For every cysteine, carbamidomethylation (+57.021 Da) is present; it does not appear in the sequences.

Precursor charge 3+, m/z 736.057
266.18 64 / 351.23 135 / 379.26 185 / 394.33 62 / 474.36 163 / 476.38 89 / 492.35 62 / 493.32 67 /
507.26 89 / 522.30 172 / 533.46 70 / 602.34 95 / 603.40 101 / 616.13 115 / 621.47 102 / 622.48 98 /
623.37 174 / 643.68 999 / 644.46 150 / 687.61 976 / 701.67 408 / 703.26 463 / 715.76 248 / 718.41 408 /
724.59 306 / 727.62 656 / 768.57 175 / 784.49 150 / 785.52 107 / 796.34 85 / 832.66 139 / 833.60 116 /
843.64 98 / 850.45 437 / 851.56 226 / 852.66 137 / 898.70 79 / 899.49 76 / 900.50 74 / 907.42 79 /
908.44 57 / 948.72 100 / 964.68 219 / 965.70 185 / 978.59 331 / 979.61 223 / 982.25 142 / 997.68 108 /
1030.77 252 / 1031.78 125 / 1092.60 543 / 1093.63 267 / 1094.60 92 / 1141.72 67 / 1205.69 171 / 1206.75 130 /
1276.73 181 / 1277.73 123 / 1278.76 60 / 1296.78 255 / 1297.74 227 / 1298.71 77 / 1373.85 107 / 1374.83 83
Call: VNDTIQIDLETGK[+43.0058]ITDFIK 0.90
Modifications: carbamylation on K13
Elemental formula: C97H160N24O34
Calculated mass: 2205.1529 Da
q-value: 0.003
From protein: Small ribosomal subunit protein eS4, X isoform (RPS4X, P62701)
Residues: 156-174
Species: Homo sapiens
Order not shown by the fragments: N2-I5, D8-E10, K13-I14, D16-I18
Ions assigned: {"y4+": 522.30, "y5+": 623.37, "y7+": 907.42, "y8+": 964.68, "y9++": 533.46, "y13++": 768.57, "y14++": 832.66, "y18+++": 703.26, "b7+": 784.49, "b10+": 1141.72, "b18++": 1030.77, "y6-H2O+": 718.41, "y7+ isotope": 908.44}

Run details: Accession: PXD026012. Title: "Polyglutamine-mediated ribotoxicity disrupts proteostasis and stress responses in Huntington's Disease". The study's record names Homo sapiens and Mus musculus. Experimental condition: method: CID, ion trap MS/MS peak list (MaxQuant). The protease used was trypsin. The fragment scans are low resolution (about ±0.5 m/z).